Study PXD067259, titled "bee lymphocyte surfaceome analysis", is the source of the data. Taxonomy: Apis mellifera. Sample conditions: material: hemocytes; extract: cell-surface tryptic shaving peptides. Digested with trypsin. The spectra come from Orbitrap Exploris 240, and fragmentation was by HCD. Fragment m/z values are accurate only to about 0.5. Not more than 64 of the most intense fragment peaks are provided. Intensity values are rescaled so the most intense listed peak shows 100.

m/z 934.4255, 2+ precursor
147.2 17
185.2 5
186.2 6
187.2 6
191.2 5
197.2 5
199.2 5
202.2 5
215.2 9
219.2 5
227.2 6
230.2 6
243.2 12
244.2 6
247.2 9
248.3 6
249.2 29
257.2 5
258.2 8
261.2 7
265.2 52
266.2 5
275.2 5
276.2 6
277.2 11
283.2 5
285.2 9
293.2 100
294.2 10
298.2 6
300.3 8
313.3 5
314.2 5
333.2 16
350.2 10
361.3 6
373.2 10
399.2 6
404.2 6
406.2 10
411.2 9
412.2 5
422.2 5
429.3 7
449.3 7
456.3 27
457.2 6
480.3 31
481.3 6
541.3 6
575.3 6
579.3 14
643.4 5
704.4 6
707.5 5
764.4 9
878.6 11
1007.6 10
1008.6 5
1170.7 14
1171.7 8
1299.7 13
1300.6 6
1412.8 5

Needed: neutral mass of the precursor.
First m/z − 1.00728, then × 2: 1866.836 Da.

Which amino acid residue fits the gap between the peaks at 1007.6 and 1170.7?
For a gap of 163.1, the match is tyrosine (Y), with residue mass 163.1.

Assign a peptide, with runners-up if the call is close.
YEYIEYENGQVFGEK (confidence 99%)

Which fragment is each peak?
293.2	b2
265.2	a2
480.3	y4
456.3	b3
147.2	y1
333.2	y3
1170.7	y10
579.3	y5
1299.7	y11
878.6	y8
1007.6	y9
764.4	y7
1171.7	y10+i
258.2	y2-18
541.3	a4
457.2	b3+i
481.3	y4+i
1300.6	y11+i
276.2	y2
1412.8	y12
275.2	b2-18
707.5	y6
1008.6	y9+i

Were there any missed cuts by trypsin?
No missed cleavages.